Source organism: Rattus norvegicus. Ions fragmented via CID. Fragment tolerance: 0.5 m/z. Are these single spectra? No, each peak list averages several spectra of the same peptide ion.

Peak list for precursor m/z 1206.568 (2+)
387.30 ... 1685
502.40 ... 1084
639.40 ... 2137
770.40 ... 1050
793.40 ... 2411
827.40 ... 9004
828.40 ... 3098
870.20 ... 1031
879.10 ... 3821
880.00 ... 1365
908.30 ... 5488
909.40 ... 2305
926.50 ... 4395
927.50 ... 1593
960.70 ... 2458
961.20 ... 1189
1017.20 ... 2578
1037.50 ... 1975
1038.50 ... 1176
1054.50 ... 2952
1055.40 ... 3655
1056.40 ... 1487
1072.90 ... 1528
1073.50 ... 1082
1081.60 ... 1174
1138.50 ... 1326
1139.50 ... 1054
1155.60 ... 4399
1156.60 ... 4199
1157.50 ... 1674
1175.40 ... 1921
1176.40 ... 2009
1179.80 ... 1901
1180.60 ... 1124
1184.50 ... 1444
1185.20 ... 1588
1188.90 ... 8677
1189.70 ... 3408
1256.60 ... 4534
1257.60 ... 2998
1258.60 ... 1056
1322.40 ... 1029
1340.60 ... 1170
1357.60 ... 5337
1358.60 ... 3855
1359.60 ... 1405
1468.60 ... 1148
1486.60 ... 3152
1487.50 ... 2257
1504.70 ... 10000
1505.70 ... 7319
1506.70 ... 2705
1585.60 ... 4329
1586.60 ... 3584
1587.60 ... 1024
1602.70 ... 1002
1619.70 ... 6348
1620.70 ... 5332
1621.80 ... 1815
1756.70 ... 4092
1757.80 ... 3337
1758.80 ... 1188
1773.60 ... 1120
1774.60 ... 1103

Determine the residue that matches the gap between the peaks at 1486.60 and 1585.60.
Between the peaks lies a gap of 99.00, matching valine (V), for which the residue mass is 99.07.

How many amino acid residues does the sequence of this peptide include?
Residues: 20.

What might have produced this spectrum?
{"YSELYHDFTTTQVGMHDLVR": "99%"}

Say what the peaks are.
387.30 y3, 502.40 y4, 639.40 y5, 770.40 y6, 793.40 b6, 827.40 y7, 828.40 y7 M+1, 879.10 y15 2+, 908.30 b7, 926.50 y8, 927.50 y8 M+1, 960.70 y16 2+, 1017.20 y17 2+, 1037.50 y9-NH3 or b8-H2O, 1054.50 y9, 1055.40 b8, 1056.40 b8 M+1, 1081.60 y18 2+, 1138.50 b9-H2O or y10-NH3, 1155.60 y10, 1256.60 y11, 1257.60 y11 M+1, 1340.60 y12-NH3 or b11-H2O, 1357.60 y12, 1468.60 b12-H2O, 1486.60 b12, 1487.50 b12 M+1, 1504.70 y13, 1505.70 y13 M+1, 1585.60 b13, 1586.60 b13 M+1, 1602.70 y14-NH3, 1619.70 y14, 1620.70 y14 M+1, 1756.70 y15, 1757.80 y15 M+1, 1773.60 b15, 1774.60 b15 M+1